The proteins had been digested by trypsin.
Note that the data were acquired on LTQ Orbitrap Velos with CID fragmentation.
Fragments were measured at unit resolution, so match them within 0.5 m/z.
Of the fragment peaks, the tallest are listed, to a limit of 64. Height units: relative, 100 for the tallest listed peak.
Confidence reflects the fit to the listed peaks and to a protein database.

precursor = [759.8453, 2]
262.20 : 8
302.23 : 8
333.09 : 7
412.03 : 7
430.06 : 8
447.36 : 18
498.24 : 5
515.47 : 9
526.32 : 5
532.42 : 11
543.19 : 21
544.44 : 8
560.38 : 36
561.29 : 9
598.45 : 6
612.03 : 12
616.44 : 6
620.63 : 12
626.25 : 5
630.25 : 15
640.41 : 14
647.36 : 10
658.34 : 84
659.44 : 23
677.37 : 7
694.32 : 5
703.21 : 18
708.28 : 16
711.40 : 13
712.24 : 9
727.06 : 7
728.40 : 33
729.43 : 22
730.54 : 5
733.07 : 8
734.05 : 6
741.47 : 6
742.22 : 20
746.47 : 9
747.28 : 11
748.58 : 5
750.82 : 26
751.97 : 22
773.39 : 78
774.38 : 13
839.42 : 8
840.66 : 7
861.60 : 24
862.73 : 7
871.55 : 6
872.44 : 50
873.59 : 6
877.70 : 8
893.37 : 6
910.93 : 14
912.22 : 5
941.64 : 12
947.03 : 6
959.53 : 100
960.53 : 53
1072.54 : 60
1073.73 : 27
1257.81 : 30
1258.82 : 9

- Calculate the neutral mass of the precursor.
  The m/z less the proton mass (1.00728), all multiplied by 2, is 1517.676 Da.

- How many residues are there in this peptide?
  Its length is 14 residues.

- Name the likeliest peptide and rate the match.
  NFGQLSVDPNGHSF
Match confidence: confident

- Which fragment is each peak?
  262.20  b2
302.23  b3-NH3
447.36  y4 or b4
532.42  a5
543.19  b5-NH3 or y5-H2O
544.44  y5-NH3
560.38  b5
620.63  y12-H2O++
630.25  b6-NH3
640.41  y6-H2O
647.36  b6
658.34  y6
659.44  y6 isotope
703.21  y13++
728.40  b7-H2O
746.47  b7
750.82  prec-H2O++
773.39  y7
774.38  y7 isotope
861.60  b8
862.73  b8 isotope
872.44  y8
873.59  y8 isotope
941.64  b9-NH3 or y9-H2O
959.53  y9
960.53  y9 isotope
1072.54  y10
1073.73  y10 isotope
1257.81  y12
1258.82  y12 isotope

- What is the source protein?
  Myeloid leukemia factor 1 (MLF1, P58340), residues 92 to 105.

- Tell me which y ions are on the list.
  y6, y7, y8, y9, y10, y12 and y13.